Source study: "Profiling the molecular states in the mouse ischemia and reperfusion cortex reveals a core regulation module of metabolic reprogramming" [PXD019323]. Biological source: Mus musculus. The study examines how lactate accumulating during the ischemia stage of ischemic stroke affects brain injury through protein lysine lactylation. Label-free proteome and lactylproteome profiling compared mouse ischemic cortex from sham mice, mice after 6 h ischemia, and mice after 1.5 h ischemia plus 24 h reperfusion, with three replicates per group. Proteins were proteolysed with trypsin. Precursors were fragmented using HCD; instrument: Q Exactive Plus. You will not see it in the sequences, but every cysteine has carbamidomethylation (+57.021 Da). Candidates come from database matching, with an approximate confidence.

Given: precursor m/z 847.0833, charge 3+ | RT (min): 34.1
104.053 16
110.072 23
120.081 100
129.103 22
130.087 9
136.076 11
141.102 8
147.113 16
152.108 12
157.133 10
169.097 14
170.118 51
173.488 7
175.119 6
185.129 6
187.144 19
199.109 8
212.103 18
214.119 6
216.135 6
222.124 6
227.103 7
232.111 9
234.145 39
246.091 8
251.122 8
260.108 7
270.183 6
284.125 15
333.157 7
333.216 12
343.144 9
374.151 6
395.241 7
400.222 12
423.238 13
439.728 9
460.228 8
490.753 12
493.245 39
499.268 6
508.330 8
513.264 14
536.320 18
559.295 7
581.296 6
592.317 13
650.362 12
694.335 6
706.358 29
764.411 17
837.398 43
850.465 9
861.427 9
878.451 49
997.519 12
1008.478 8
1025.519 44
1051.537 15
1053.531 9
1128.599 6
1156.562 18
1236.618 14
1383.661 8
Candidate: AITHLNNNFMFGQK(+86.04)MNVCVSK - 0.90
Mods: hydroxyisobutyrylation on K14 | Elemental formula: C110H175N31O32S3 | Mass error: +3.9 ppm | Protein's organism: Mus musculus
Peaks accounted for:
104.053 16 imm M
110.072 23 imm H
120.081 100 imm F
129.103 22 y1-H2O
130.087 9 y1-NH3
136.076 11 ?
141.102 8 ?
147.113 16 y1
152.108 12 ?
157.133 10 a2
169.097 14 ?
170.118 51 ?
173.488 7 ?
175.119 6 ?
185.129 6 b2
187.144 19 ?
199.109 8 ?
212.103 18 ?
214.119 6 int. NV
216.135 6 y2-H2O
222.124 6 ?
227.103 7 ?
232.111 9 int. VC-CO
234.145 39 y2
246.091 8 int. MN
251.122 8 ?
260.108 7 int. VC
270.183 6 ?
284.125 15 ?
333.157 7 int. FGQ
333.216 12 y3
343.144 9 ?
374.151 6 int. NVC
395.241 7 a4
400.222 12 int. GQK(+86.04)
423.238 13 b4
439.728 9 b8(2+)
460.228 8 ?
490.753 12 ?
493.245 39 y4
499.268 6 ?
508.330 8 a5
513.264 14 b9(2+)
536.320 18 b5
559.295 7 int. K(+86.04)MNV
581.296 6 y9-H2O(2+)
592.317 13 y5
650.362 12 b6
694.335 6 ?
706.358 29 y6
764.411 17 b7
837.398 43 y7
850.465 9 ?
861.427 9 b8-NH3
878.451 49 b8
997.519 12 a9
1008.478 8 ?
1025.519 44 b9
1051.537 15 y8
1053.531 9 ?
1128.599 6 ?
1156.562 18 b10
1236.618 14 y10
1383.661 8 ?